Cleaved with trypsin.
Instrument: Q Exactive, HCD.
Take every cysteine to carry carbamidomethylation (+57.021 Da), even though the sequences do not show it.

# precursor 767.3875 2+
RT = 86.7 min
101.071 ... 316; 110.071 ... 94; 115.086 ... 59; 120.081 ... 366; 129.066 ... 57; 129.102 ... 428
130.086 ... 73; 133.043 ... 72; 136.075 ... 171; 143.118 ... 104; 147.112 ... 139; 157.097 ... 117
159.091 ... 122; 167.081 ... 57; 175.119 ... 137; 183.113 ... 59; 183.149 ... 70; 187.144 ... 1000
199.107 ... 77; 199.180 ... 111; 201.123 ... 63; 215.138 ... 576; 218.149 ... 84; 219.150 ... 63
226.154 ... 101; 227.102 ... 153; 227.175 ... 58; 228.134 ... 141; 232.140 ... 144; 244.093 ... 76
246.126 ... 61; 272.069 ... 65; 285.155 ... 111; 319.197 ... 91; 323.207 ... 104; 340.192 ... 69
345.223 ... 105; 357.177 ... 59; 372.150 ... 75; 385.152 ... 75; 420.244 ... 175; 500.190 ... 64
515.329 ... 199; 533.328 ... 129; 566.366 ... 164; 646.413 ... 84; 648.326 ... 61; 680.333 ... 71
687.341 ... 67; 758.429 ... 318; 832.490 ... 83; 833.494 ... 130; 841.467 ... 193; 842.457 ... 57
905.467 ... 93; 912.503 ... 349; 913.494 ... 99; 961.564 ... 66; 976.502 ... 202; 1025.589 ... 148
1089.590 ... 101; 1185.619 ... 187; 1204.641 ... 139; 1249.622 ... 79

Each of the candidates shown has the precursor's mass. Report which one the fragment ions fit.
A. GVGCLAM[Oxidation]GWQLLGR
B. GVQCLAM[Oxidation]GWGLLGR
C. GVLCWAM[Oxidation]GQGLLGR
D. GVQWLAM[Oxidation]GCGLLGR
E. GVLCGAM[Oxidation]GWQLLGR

Which one? B, GVQCLAM[Oxidation]GWGLLGR. Counting the matched b and y ions gives 5 for A, 11 for B, 6 for C, 7 for D and 5 for E.

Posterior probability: 99%
Labelled peaks: [(101.071, "imm. Q"), (129.102, "a2+"), (133.043, "imm. C(cam)"), (157.097, "b2+"), (159.091, "imm. W"), (175.119, "y1+"), (232.140, "y2+"), (285.155, "b3+"), (345.223, "y3+"), (515.329, "y5+"), (758.429, "y7+"), (841.467, "y8-CH4SO+"), (905.467, "y8+"), (912.503, "y9-CH4SO+"), (976.502, "y9+"), (1025.589, "y10-CH4SO+"), (1089.590, "y10+"), (1185.619, "y11-CH4SO+"), (1249.622, "y11+")]